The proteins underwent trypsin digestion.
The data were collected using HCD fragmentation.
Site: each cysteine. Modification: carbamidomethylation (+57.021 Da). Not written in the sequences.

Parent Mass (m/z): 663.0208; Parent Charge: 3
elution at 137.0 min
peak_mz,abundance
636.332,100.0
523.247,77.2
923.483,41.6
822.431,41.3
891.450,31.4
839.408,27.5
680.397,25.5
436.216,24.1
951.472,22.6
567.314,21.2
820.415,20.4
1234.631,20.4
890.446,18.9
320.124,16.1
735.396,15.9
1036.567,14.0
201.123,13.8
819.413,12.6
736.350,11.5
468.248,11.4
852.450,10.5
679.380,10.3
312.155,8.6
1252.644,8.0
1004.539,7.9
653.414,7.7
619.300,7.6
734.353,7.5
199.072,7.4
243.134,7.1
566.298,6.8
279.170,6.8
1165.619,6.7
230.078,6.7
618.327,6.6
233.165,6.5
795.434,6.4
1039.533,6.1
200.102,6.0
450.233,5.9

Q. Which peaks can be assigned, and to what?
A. 436.22 -> y4+; 523.25 -> y5+; 636.33 -> y6+; 735.40 -> y7+; 822.43 -> y8+; 951.47 -> y9+; 468.25 -> b5+; 567.31 -> b6+; 680.40 -> b7+; 795.43 -> b8+; 852.45 -> b9+; 923.48 -> b10+; 1036.57 -> b11+; 1165.62 -> b12+; 1252.64 -> b13+; 618.33 -> y6-H2O+; 619.30 -> y6-NH3+; 450.23 -> b5-H2O+; 1234.63 -> b13-H2O+; 201.12 -> internal-LS; 243.13 -> internal-LE

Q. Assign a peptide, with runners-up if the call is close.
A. PVGVDVIN(deam)GALESVLSSSSR
Assignment confidence: secure

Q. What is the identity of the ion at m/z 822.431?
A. mz=822.431; ion=y8+; description=the last 8 residues (SVLSSSSR), charge 1+

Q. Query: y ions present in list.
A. y4, y5, y6, y7, y8 and y9.